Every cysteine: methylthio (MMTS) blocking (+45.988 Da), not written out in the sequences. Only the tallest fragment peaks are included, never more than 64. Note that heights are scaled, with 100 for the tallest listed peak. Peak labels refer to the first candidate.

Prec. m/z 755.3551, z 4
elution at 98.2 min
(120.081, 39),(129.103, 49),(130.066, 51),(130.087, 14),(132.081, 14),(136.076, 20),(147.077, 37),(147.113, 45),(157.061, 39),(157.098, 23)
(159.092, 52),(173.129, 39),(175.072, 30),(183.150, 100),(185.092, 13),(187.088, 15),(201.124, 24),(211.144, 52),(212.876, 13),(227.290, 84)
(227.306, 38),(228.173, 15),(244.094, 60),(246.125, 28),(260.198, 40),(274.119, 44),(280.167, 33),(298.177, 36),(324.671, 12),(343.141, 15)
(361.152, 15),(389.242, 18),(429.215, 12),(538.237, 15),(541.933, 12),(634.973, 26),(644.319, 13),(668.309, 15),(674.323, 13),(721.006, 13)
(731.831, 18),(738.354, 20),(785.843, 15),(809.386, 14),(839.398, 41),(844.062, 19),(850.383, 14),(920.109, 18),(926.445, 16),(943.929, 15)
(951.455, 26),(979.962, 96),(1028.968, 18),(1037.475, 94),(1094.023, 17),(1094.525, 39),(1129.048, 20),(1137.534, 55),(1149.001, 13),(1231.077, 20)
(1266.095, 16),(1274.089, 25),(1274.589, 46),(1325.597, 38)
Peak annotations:
imm. F 120.081
y1-H2O 129.103
y1-NH3 130.087
a2 147.077
y1 147.113
b2-H2O 157.061
internal-SP-CO 157.098
imm. W 159.092
internal-IS-CO 173.129
b2 175.072
internal-PI-CO 183.150
internal-SP 185.092
internal-IS 201.124
internal-PI 211.144
b3-H2O 244.094
internal-SW-CO 246.125
y2 260.198
internal-SW 274.119
internal-SPI-H2O 280.167
internal-SPI 298.177
internal-SWS-H2O 343.141
internal-SWS 361.152
y3 389.242
y4 538.237
y12 2+ 731.831
y6 738.354
y7 839.398
y8 926.445
y16 2+ 951.455
y17 2+ 979.962
y18-NH3 2+ 1028.968
y18 2+ 1037.475
y19 2+ 1094.023
y19 2+ isotope 1094.525
y20 2+ 1137.534
y22 2+ 1274.089
y22 2+ isotope 1274.589
y11 1325.597
Proposed peptide: SSSPISWSLDGPQTIHHDFSTSLCEIK [99%]
Modifications: only the fixed ones; Formula: C131H200N34O44S2; Calculated mass: 3017.3899 Da; Intensity explained: 73%; Backbone bonds with an ion: 16 of 26; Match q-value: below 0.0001; Measured neutral mass: 3017.391 Da

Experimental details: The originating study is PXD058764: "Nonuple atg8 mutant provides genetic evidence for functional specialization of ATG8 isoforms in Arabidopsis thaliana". The biological source of the sample is Arabidopsis thaliana. Sample conditions: strain: Col-0; material: seedlings, 7-day-old; extract: streptavidin pull-down of biotinylated proteins, on-bead trypsin digest. Proteins were subjected to digestion with trypsin. Mass spectrometer Orbitrap Exploris 480, fragmentation HCD.